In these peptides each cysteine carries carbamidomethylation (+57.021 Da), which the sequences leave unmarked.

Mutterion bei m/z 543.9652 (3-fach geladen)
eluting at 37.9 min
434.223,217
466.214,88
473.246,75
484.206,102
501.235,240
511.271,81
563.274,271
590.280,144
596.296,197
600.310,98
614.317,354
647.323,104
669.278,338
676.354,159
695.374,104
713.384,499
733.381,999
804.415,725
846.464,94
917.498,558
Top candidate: LGSDQLVLAGLESEAK (99%)
Modified residues: none
Formula: C70H120N18O26
Share of listed intensity explained: 81%
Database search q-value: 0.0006
Fragment annotation: 434.22 (y4) | 563.27 (y5) | 676.35 (y6) | 733.38 (y7) | 804.42 (y8) | 917.50 (y9) | 501.24 (b5) | 614.32 (b6) | 713.38 (b7) | 484.21 (b5-NH3) | 596.30 (b6-H2O) | 695.37 (b7-H2O)

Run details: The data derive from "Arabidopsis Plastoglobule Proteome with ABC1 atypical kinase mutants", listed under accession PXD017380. The sample derives from Arabidopsis thaliana. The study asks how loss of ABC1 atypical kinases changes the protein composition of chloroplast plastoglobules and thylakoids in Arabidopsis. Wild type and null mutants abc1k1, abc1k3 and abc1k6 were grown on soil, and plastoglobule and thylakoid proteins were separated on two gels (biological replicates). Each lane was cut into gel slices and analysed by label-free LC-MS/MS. Recorded for this sample: strain: Col-0; time: 2.5 weeks growth; medium: soil, 16 hour photoperiod. The protease here was trypsin. MS instrument: Q Exactive.